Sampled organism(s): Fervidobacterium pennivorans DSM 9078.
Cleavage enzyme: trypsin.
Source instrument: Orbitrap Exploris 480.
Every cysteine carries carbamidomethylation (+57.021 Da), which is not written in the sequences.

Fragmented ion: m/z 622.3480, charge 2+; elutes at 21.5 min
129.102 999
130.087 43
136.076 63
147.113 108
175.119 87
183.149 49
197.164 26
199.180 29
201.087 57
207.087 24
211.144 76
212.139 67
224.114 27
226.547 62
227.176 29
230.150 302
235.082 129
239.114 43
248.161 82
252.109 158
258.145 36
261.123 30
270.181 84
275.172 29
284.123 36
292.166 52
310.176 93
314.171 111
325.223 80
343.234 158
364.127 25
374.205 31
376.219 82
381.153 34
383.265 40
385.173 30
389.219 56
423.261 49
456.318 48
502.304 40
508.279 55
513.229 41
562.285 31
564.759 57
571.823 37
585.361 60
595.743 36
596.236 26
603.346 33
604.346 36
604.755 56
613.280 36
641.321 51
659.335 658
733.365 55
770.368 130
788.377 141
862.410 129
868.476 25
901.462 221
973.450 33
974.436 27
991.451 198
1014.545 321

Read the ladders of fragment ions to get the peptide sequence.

Precursor neutral mass is 1242.681 Da (m/z 622.3480, charge state 2+).

For the y series, read from the C-terminus and start from water plus a proton (19.018):
y1 147.113: +128.095 = K
y2 275.172: +128.059 = Q
y3 376.219: +101.047 = T
y 562.285: +186.066 = possibly W, or A + D, or E + G (order not shown)
y 659.335: +97.050 = P
y 788.377: +129.042 = E
y 901.462: +113.085 = L/I
y 1014.545: +113.083 = L/I
Remaining mass between the last y ion and MH+: 229.14 = possibly K + T (order not shown)

b ladder as read from the N-terminus, with a proton (1.007) as the base:
b2 230.150: +229.143 = possibly K + T (order not shown)
b3 343.234: +113.084 = L/I
b4 456.318: +113.084 = L/I
b5 585.361: +129.043 = E
b 868.476: +283.115 = possibly P + W (order not shown)
From the last b ion up to MH+ less water: 357.20 = a gap of unknown composition

From these steps alone: <229.143>LLEP<186.066>TQK. L stands for leucine or isoleucine, which have the same mass.

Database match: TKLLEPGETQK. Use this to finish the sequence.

- TK: calculated 229.143, observed 229.143
- GE: calculated 186.064, observed 186.066
Its calculated mass is 1242.682 Da, and the precursor gives 1242.681.

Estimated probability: 99%
Ion assignments: y1-H2O 129.10 | y1-NH3 130.09 | y1 147.11 | internal-LL-CO 199.18 | b2-H2O 212.14 | internal-LL 227.18 | b2 230.15 | y2-NH3 258.15 | y2 275.17 | internal-EPG 284.12 | b3-H2O 325.22 | b3 343.23 | y3 376.22 | internal-PGET 385.17 | b4 456.32 | internal-PGETQ 513.23 | y5 562.29 | y10²⁺ 571.82 | b5 585.36 | y6-H2O 641.32 | y6 659.34 | y7-H2O 770.37 | y7 788.38 | b8 868.48 | y8 901.46 | y9 1014.55